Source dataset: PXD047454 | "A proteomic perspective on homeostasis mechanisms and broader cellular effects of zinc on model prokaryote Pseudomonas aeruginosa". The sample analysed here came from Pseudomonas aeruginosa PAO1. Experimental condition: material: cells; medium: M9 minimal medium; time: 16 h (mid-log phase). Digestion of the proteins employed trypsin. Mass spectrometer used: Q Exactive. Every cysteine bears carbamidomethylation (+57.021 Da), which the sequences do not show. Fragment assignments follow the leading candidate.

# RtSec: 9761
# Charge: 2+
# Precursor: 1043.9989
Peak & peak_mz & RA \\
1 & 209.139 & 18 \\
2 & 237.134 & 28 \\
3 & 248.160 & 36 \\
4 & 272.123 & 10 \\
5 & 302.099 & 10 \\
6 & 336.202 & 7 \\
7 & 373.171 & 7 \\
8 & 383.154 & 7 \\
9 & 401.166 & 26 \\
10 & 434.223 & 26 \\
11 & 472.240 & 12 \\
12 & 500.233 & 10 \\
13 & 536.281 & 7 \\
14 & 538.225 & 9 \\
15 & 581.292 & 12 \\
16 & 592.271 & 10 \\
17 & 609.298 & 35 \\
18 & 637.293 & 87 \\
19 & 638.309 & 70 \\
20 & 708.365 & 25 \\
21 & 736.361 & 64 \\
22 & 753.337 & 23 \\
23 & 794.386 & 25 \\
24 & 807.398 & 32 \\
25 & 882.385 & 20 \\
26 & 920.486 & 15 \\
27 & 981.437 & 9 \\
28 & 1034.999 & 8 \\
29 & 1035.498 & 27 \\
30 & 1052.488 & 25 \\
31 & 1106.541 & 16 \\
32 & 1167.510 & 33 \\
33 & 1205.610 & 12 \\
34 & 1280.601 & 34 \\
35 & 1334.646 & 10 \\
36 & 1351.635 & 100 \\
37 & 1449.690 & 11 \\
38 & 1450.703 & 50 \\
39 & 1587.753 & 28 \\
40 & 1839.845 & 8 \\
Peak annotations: y2 248.160; y4 434.223; y5 581.292; y6 638.309; y7 753.337; y8 882.385; y9 981.437; y10 1052.488; y11 1167.510; y12 1280.601; y13 1351.635; y14 1450.703; y15 1587.753; y15++ 794.386; b3 272.123; b4 401.166; b5 500.233; b6 637.293; b7 736.361; b8 807.398; b9 920.486; b10 1035.498; b11 1106.541; b12 1205.610; b13 1334.646; b14 1449.690; b18 1839.845; b4-H2O 383.154; a4 373.171; a5 472.240; a6 609.298; a7 708.365; parent-H2O++ 1034.999; internal VH-CO 209.139; internal VH 237.134; internal GDE 302.099; internal VHV 336.202
Possible identities:
1. VGDEVHVALDAVEDGFGETK [0.99]
Molecular formula: C90H139N23O34
Calculated mass: 2085.9855 Da
Intensity explained: 97%
Source protein: Small ribosomal subunit protein bS1 (rpsA, Q9HZ71)
Location: 64-83
Neutral mass: 2085.983 Da
Stretches of unproven order: V1-D3, G17-E18, T19-K20